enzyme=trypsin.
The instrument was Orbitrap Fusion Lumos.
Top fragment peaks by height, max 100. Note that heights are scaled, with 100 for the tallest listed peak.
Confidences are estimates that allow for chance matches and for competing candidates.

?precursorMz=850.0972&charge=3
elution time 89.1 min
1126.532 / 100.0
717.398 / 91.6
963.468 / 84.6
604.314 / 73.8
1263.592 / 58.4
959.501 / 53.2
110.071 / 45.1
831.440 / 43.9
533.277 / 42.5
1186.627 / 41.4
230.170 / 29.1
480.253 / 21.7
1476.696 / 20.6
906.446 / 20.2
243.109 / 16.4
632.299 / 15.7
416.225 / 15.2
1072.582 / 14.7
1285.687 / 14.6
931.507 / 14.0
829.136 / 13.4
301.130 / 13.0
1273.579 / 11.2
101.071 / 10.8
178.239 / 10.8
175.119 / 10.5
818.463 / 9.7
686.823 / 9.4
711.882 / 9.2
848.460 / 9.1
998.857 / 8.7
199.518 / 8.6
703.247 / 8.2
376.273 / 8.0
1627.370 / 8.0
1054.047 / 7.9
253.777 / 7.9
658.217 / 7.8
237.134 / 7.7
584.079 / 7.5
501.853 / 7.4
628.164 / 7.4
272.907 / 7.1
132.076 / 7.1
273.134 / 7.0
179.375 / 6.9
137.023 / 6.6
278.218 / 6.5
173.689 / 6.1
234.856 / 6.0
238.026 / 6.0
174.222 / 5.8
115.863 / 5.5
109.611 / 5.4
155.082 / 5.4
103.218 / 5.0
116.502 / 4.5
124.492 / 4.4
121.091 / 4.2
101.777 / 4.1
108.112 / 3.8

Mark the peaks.
101.071: immonium Q; 110.071: immonium H; 175.119: y1; 230.170: tag ion; 237.134: int. VH; 243.109: int. NQ; 273.134: int. HY-CO; 301.130: int. HY; 533.277: b3; 604.314: b4; 632.299: y11++; 711.882: b11++; 717.398: b5; 831.440: b6; 906.446: y8; 931.507: a7; 959.501: b7; 963.468: y9; 1072.582: b8; 1126.532: y10; 1186.627: b9; 1263.592: y11; 1285.687: b10; 1476.696: y13

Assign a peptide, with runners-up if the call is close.
[TMT6plex]-STDAINQINVHYGGVTNLC[Carbamidomethyl]SR (prob. 99%)